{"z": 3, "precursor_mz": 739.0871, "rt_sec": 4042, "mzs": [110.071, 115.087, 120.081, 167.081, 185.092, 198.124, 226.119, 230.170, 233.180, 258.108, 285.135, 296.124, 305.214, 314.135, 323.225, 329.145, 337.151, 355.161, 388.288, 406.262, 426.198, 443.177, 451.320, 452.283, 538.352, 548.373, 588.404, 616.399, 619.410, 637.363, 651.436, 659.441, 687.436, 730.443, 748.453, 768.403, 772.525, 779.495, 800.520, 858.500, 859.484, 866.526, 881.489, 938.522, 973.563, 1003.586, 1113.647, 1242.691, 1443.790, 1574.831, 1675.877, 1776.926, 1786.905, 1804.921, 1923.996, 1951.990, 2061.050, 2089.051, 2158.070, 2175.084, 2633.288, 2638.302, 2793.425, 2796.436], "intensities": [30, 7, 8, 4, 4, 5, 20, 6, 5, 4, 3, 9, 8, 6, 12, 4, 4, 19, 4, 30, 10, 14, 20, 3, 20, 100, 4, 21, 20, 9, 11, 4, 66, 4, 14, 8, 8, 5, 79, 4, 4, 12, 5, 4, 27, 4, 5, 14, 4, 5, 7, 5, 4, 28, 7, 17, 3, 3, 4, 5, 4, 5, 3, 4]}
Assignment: [+304.2071]-TPLALPSEEPQEAPK[+304.2071]
ID confidence: 0.99
Monoisotopic mass: 2214.2393 Da
Precursor mass error: +0.1 ppm
Share of listed intensity explained: 67%
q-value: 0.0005
Precursor neutral mass: 2214.239 Da
Peak labels: 451.320 y1; 548.373 y2; 619.410 y3; 748.453 y4; 973.563 y6; 406.262 b1; 616.399 b3; 687.436 b4; 800.520 b5; 1113.647 b8; 1242.691 b9; 730.443 y4-H2O; 858.500 y5-H2O; 859.484 y5-NH3; 588.404 a3; 659.441 a4; 772.525 a5; 167.081 internal PS-H2O; 185.092 internal PS; 198.124 internal PQ-CO; 226.119 internal PQ; 258.108 internal QE; 296.124 internal PSE-H2O; 314.135 internal PSE; 329.145 internal QEA; 337.151 internal EPQ-H2O; 355.161 internal EPQ; 426.198 internal PQEA; 443.177 internal PSEE; 305.214 cleaved tag

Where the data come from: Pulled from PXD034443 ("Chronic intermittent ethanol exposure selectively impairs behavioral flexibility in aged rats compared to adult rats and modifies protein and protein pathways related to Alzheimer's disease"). The sample material stems from Rattus norvegicus. Recorded for this sample: material: hippocampus; time: aged (70 weeks old at start); tmt mix: ethanol gavage and water gavage rats; fraction: 23. The proteins were cleaved with trypsin. Mass spectrometer: Q Exactive HF.